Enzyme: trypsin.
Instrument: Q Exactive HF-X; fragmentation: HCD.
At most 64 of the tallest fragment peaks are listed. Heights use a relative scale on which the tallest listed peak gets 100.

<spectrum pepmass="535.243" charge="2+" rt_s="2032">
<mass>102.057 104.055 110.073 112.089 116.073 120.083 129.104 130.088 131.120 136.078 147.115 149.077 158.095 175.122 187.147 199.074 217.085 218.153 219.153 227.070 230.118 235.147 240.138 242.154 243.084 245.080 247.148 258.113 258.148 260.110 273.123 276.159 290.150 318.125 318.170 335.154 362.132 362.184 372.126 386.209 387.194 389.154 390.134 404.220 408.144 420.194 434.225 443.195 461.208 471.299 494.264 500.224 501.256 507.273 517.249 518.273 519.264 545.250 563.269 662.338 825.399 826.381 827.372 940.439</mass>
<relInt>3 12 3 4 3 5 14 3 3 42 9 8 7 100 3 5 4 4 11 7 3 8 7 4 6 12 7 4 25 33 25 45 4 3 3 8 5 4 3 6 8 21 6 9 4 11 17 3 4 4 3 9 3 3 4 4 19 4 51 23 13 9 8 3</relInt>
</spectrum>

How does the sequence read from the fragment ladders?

With a charge of 2+, the precursor at m/z 535.243 amounts to 1068.471 Da as a neutral molecule.

Series: y; read from: C-terminus; start: water plus a proton (19.018):
y1 175.122: +156.104 = R
y2 335.154: +160.032 = C(+57.02)
y3 434.225: +99.071 = V
y4 563.269: +129.044 = E
y5 662.338: +99.069 = V
y6 825.399: +163.061 = Y
y7 940.439: +115.040 = D
Interval from the last y ion to the full peptide (MH+): 129.04 = E

b series, reading in from the N-terminus, initial value a proton (1.007):
b2 245.080: +244.073 = a gap that fits D + E, or M(+15.99) + P (order open)
b3 408.144: +163.064 = Y

The matched peptide is EDYVEVC(+57.02)R, calculated mass 1068.455 Da.

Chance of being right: 99%
Explained peaks: 102.06 a1+ | 112.09 R-NH3 immonium | 136.08 Y immonium | 158.10 y1-NH3+ | 175.12 y1+ | 217.09 a2+ | 227.07 b2-H2O+ | 245.08 b2+ | 260.11 internal-VC(+57.02) | 318.13 y2-NH3+ | 335.15 y2+ | 389.15 internal-EVC(+57.02) | 390.13 b3-H2O+ | 408.14 b3+ | 434.23 y3+ | 563.27 y4+ | 662.34 y5+ | 825.40 y6+ | 940.44 y7+